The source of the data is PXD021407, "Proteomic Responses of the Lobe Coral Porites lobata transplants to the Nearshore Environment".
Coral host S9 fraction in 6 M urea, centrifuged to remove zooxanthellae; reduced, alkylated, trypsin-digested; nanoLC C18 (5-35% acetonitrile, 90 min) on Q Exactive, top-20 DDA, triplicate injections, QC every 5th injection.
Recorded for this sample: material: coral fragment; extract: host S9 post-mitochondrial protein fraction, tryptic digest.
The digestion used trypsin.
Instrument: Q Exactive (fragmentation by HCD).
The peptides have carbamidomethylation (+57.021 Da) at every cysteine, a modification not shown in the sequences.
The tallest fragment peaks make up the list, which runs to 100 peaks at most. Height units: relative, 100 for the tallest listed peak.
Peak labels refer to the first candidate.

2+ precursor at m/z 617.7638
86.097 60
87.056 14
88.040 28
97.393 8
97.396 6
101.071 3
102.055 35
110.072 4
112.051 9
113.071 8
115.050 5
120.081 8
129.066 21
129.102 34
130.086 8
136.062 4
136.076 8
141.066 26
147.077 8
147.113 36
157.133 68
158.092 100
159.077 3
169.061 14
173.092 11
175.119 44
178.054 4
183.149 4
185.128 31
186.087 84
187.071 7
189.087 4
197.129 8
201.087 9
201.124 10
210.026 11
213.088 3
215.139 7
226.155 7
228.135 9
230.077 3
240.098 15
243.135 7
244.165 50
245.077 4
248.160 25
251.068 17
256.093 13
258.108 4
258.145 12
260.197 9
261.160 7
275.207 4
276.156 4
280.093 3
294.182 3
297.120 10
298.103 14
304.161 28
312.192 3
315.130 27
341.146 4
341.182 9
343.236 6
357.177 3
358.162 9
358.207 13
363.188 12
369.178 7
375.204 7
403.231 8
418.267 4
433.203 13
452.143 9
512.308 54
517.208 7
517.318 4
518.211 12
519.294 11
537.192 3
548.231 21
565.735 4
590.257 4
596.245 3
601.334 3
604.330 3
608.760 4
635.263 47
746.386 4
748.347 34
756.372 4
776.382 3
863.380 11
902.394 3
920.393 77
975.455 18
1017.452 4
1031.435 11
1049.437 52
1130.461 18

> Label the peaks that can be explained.
| m/z | ion |
|---|---|
| 86.097 | immonium L/I |
| 87.056 | a1 |
| 88.040 | immonium D |
| 102.055 | immonium E |
| 158.092 | a2 |
| 159.077 | int. EG-CO |
| 169.061 | b2-NH3 |
| 173.092 | int. AE-CO |
| 175.119 | y1 |
| 186.087 | b2 |
| 187.071 | int. EG |
| 201.087 | int. AE |
| 201.124 | int. LS |
| 240.098 | int. AEG-H2O |
| 245.077 | int. DE |
| 258.108 | int. AEG |
| 297.120 | b3-H2O |
| 298.103 | b3-NH3 |
| 304.161 | y2 |
| 315.130 | b3 |
| 433.203 | y3 |
| 548.231 | y4 |
| 608.760 | precursor-H2O 2+ |
| 635.263 | y5 |
| 748.347 | y6 |
| 863.380 | y7 |
| 920.393 | y8 |
| 1031.435 | y9-H2O |
| 1049.437 | y9 |

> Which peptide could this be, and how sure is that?
NAEGDLSDEER (0.99)

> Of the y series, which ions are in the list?
y1, y2, y3, y4, y5, y6, y7, y8 and y9.

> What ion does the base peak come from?
The m/z 158.092 peak is a2, meaning the first 2 residues (NA), charge 1+, minus CO.